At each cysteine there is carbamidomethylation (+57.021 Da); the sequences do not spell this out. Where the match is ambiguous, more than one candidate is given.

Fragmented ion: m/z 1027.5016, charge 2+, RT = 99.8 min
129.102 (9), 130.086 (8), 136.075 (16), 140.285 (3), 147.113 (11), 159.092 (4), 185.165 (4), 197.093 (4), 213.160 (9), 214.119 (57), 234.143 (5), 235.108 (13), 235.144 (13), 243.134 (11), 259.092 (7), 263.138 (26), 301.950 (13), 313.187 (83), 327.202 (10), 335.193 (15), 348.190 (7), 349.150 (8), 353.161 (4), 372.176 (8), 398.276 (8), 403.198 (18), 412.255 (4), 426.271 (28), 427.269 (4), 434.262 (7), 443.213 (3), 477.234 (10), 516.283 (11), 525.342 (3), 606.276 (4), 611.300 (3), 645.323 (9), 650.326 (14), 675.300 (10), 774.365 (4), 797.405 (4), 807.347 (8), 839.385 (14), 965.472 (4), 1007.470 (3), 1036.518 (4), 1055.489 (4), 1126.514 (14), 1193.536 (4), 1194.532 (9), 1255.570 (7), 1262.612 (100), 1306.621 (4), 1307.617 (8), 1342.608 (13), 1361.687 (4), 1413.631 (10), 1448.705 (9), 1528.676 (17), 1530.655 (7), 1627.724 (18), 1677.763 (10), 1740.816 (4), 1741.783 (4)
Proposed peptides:
1) YALEESVPEAAMICTLEK - 90%
Modifications: only the fixed ones; Monoisotopic mass: 2052.9748 Da; Precursor mass error: +6.7 ppm; Intensity explained: 31%; Observed mass: 2052.989 Da
Annotated peaks:
y1-H2O: 129.102
y1-NH3: 130.086
immonium Y: 136.075
y1: 147.113
b2: 235.108
b3: 348.190
int. LEE: 372.176
int. ALEE: 443.213
b4: 477.234
b5: 606.276
y5: 650.326
b6-H2O: 675.300
b7-H2O: 774.365
y8: 965.472
y9: 1036.518
y11: 1262.612
y12: 1361.687
y13: 1448.705
Another precursor seems to contribute: VNVIVDASEAEEFSEVTSK (2+, m/z 1027.00): b2 214.119, y2 234.143, b3 313.187, y3 335.193, b4 426.271, y4 434.262, b5 525.342, y7 797.405, y9 1055.489, y11 1255.570, y12 1342.608, y13 1413.631, y15 1627.724, y16 1740.816

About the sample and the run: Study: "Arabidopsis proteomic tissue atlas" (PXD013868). The sample is from Arabidopsis thaliana. The sample: strain: Columbia-0; genotype: wild type. Proteolytic enzyme: trypsin. The measurements used Q Exactive HF as the mass spectrometer and HCD for fragmentation.